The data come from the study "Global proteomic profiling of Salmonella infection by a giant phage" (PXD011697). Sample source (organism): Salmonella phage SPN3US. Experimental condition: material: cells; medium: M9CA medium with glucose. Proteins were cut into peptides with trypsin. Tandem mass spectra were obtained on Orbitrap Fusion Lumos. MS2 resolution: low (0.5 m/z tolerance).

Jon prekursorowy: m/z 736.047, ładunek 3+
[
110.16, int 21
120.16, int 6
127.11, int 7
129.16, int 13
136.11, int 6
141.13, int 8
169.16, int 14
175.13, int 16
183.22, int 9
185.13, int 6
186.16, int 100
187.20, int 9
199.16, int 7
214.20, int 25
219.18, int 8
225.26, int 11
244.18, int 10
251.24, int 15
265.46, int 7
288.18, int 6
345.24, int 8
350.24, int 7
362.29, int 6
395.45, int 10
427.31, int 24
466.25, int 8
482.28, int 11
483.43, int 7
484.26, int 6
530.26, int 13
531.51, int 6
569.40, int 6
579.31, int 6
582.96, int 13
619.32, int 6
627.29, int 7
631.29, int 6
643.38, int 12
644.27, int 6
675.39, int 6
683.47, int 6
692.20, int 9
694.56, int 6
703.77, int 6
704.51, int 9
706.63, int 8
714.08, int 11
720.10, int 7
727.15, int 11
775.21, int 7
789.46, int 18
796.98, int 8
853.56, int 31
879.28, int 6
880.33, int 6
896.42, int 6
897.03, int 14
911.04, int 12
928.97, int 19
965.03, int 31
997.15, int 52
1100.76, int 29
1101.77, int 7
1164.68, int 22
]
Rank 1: NVGDDLNEGKPTLPLLHAM[Oxidation]R (confidence 99%)
Modifications: oxidation on M19 | Chemical formula: C94H156N28O31S | Theoretical neutral mass: 2205.1212 Da | Share of listed intensity explained: 47% | Bonds covered: 10 of 19 | Precursor neutral mass: 2205.119 Da | Stretches of unproven order: N1-V2, G3-D4, N7-E8, G9-K10, P11-L13, P14-L15, H17-M19
Ions assigned:
[
110.16, int 21 = Imm-H
120.16, int 6 = n/a
127.11, int 7 = n/a
129.16, int 13 = n/a
136.11, int 6 = n/a
141.13, int 8 = n/a
169.16, int 14 = n/a
175.13, int 16 = y1
183.22, int 9 = n/a
185.13, int 6 = n/a
186.16, int 100 = a2
187.20, int 9 = n/a
199.16, int 7 = n/a
214.20, int 25 = b2
219.18, int 8 = n/a
225.26, int 11 = n/a
244.18, int 10 = n/a
251.24, int 15 = b5++
265.46, int 7 = n/a
288.18, int 6 = n/a
345.24, int 8 = n/a
350.24, int 7 = n/a
362.29, int 6 = n/a
395.45, int 10 = n/a
427.31, int 24 = y7++
466.25, int 8 = n/a
482.28, int 11 = n/a
483.43, int 7 = n/a
484.26, int 6 = n/a
530.26, int 13 = y4
531.51, int 6 = n/a
569.40, int 6 = n/a
579.31, int 6 = n/a
582.96, int 13 = y10++
619.32, int 6 = n/a
627.29, int 7 = n/a
631.29, int 6 = n/a
643.38, int 12 = y5
644.27, int 6 = y5 M+1
675.39, int 6 = y12++
683.47, int 6 = n/a
692.20, int 9 = n/a
694.56, int 6 = n/a
703.77, int 6 = n/a
704.51, int 9 = n/a
706.63, int 8 = n/a
714.08, int 11 = n/a
720.10, int 7 = n/a
727.15, int 11 = n/a
775.21, int 7 = n/a
789.46, int 18 = n/a
796.98, int 8 = y14++
853.56, int 31 = y7 or y15++
879.28, int 6 = n/a
880.33, int 6 = n/a
896.42, int 6 = b9-H2O
897.03, int 14 = n/a
911.04, int 12 = y16++
928.97, int 19 = n/a
965.03, int 31 = n/a
997.15, int 52 = y18++
1100.76, int 29 = n/a
1101.77, int 7 = n/a
1164.68, int 22 = y10
]